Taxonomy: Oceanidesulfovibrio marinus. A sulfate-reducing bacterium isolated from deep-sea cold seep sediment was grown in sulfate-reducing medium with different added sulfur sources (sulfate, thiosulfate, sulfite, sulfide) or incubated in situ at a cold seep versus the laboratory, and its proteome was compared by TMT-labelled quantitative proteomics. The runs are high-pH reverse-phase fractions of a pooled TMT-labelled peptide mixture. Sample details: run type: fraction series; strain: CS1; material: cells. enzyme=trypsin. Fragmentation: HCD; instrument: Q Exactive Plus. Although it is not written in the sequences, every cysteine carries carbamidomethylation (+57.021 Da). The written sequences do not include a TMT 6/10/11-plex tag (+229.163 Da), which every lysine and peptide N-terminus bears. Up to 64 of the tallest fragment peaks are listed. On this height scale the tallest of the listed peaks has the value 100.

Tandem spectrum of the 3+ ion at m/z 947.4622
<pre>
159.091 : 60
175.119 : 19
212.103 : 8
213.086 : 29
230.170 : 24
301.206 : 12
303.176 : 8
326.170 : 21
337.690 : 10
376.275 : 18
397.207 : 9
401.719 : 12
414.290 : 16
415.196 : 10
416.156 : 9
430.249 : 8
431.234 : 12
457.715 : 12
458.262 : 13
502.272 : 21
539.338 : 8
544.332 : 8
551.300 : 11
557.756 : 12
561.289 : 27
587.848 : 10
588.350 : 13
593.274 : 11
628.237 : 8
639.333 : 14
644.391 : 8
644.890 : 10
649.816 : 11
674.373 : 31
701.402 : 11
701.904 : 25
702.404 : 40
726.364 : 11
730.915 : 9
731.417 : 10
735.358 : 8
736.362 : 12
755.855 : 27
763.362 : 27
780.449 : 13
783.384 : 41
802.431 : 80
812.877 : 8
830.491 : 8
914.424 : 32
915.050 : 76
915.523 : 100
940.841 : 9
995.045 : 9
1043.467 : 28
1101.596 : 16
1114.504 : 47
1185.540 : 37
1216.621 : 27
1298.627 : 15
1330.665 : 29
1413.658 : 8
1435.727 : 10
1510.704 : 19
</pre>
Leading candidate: EAMLQLWDNPDLAAEMGSHAQQR
Reliability: secure
Chemical formula: C118[13C]4H191N34[15N]O39S2
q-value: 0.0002
From protein: Glycosyl transferase family 1 (DQK91_05455, A0A6P1ZLA4)
Position in protein: 323-345
Protein's organism: Oceanidesulfovibrio marinus
Peak annotations:
175.119: y(1)
303.176: y(2)
431.234: y(3)
502.272: y(4)
639.333: y(5)
726.364: y(6)
783.384: y(7)
914.424: y(8)
457.715: y(8)++
1043.467: y(9)
1114.504: y(10)
557.756: y(10)++
1185.540: y(11)
593.274: y(11)++
1298.627: y(12)
649.816: y(12)++
1413.658: y(13)
1510.704: y(14)
755.855: y(14)++
812.877: y(15)++
430.249: b(2)
561.289: b(3)
674.373: b(4)
802.431: b(5)
915.523: b(6)
1101.596: b(7)
1216.621: b(8)
1330.665: b(9)
212.103: internal-NP
213.086: internal-PD
326.170: internal-PDL
397.207: internal-PDLA
415.196: internal-LWD
416.156: internal-WDN
159.091: immonium W
230.170: intact tag